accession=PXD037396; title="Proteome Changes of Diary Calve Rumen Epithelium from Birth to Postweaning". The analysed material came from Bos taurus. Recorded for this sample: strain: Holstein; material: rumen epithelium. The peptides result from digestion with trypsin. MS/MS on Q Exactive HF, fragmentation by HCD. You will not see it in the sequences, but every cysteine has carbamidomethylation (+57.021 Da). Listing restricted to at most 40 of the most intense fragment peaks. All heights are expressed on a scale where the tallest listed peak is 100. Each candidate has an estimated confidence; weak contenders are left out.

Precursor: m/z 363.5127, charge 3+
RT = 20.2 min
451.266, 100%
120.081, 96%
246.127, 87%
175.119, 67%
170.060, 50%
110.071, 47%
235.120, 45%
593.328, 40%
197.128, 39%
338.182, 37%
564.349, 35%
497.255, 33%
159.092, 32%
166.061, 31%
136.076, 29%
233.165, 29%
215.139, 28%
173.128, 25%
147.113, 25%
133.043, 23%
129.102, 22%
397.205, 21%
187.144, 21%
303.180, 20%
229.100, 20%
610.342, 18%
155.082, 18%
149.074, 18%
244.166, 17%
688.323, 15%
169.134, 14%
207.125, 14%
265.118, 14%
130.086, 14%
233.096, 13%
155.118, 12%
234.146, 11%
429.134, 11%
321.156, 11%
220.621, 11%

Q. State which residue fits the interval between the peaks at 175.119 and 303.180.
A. It works out to 128.061, which fits glutamine (Q) (residue mass 128.059).

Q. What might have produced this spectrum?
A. WYELGHQR - 0.99

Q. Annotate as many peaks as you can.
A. 110.071 imm(H), 136.076 imm(Y), 159.092 imm(W), 175.119 y1, 220.621 y3²⁺, 303.180 y2, 497.255 y4, 610.342 y5